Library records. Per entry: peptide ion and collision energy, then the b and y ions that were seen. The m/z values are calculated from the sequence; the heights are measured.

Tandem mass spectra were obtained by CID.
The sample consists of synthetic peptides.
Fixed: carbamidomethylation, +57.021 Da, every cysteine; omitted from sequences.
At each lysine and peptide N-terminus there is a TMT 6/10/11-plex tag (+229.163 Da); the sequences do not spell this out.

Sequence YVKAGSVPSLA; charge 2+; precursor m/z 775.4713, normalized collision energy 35
387.224	17	y4
393.234	5	b1
486.292	2	y5
489.313	5	b5++
492.302	4	b2
529.824	1	y9++
532.829	58	b6++
573.324	15	y6
582.363	100	b7++
630.889	4	b8++
674.405	52	b9++
701.383	12	y8
730.948	57	b10++
849.560	4	b3
920.597	3	b4
977.618	3	b5
1058.641	4	y9
1064.651	9	b6
1157.709	3	y10
1163.719	37	b7

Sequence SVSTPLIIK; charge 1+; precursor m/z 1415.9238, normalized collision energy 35
416.271	4	b2
489.360	15	y2
503.303	11	b3
602.444	13	y3
604.350	30	b4
701.403	2	b5
715.528	2	y4
812.581	87	y5
814.487	53	b6
913.628	15	y6
927.571	100	b7
1000.660	32	y7
1040.655	90	b8
1099.729	13	y8

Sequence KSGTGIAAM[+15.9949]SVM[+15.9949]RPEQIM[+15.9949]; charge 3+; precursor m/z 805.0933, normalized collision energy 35
445.279	6	b5++
501.821	6	b6++
537.340	17	b7++
572.858	14	b8++
587.428	3	b1
633.291	6	y5
646.376	8	b9++
689.892	8	b10++
731.482	19	b3
739.426	28	b11++
762.865	100	y13++
789.392	11	y6
812.944	3	b12++
890.994	14	b13++
936.428	6	y7
1002.635	3	b6
1004.042	11	b15++
1035.496	8	y8
1068.071	17	b16++
1122.528	6	y9
1124.613	14	b17++

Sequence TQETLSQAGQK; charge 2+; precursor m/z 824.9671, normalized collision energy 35
331.218	10	b1
376.276	27	y1
424.245	4	y6++
459.276	10	b2
480.787	2	y7++
504.334	12	y2
531.311	2	y8++
561.356	28	y3
588.319	26	b3
632.393	23	y4
659.862	5	y10++
689.367	14	b4
760.451	34	y5
802.451	100	b5
847.484	27	y6
889.483	14	b6
960.568	16	y7
1017.541	15	b7
1061.615	27	y8
1088.578	18	b8
1145.600	6	b9
1190.658	13	y9
1273.659	19	b10
1318.716	9	y10